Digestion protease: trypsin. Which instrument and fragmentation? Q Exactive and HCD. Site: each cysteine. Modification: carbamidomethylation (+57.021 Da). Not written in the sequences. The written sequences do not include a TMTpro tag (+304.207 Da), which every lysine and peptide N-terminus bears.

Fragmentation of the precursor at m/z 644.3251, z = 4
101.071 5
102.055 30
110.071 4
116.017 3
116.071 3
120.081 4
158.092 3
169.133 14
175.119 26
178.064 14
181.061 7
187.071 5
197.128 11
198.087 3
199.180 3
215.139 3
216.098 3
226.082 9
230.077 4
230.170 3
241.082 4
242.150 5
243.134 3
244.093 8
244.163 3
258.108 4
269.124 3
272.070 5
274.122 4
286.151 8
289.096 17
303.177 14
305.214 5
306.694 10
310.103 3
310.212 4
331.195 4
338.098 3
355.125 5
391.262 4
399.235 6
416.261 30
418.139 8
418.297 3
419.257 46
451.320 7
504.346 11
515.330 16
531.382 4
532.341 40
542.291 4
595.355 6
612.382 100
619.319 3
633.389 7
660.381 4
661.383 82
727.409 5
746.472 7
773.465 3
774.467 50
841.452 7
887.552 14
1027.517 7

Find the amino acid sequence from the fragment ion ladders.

For precursor m/z 644.3251 and charge 4+: neutral mass 2573.271 Da.

y series read C-terminus first; origin at water plus a proton (19.018):
y1 175.119: +156.101 = R
y2 303.177: +128.058 = Q
y3 416.261: +113.084 = L/I
y4 515.330: +99.069 = V
y5 612.382: +97.052 = P
y6 727.409: +115.027 = D
y7 841.452: +114.043 = N
y? 1027.517: +186.065 = a gap, perhaps W, or A + D, or E + G
Gap between the last y ion and the whole peptide (MH+): 1546.76 = an unassigned stretch

b ladder, starting at 1.007 for a proton, read from the N-terminus:
b1 419.257: +418.250 = N with the terminal +304.21
b2 532.341: +113.084 = L/I
b3 661.383: +129.042 = E
b4 774.467: +113.084 = L/I
b5 887.552: +113.085 = L/I

Between the cleavages of b 887.552 and y 1027.517, by the precursor mass: 660.22 = an unassigned stretch

Sequence with mass gaps: NLELL[gap 660.22][gap 186.065]NDPVLQR. Any L could be I.

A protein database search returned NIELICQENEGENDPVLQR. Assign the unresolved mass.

660.22: C[+57.0215]QENE, 660.217 by calculation
186.065: GE, 186.064 by calculation
The whole peptide comes to 2573.272 Da, against 2573.271 measured.

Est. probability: 99%
Ion assignments: imm(Q) 101.07; imm(E) 102.06; y1-17 158.09; internal PV-28 169.13; y1 175.12; internal EG 187.07; internal PV 197.13; internal IE-28 215.14; internal EN-28 216.10; internal EN-18 226.08; internal ND 230.08; internal LQ 242.15; internal IE 243.13; internal EN 244.09; internal QE 258.11; internal IC 274.12; y2-17 286.15; internal CQ 289.10; y2 303.18; intact tag 305.21; y5^2 306.69; internal PVL 310.21; a1 391.26; y3-17 399.24; y3 416.26; internal CQE 418.14; b1 419.26; a2 504.35; y4 515.33; b2 532.34; y5-17 595.36; y5 612.38; a3 633.39; b3 661.38; y6 727.41; a4 746.47; b4 774.47; y7 841.45; b5 887.55; y9 1027.52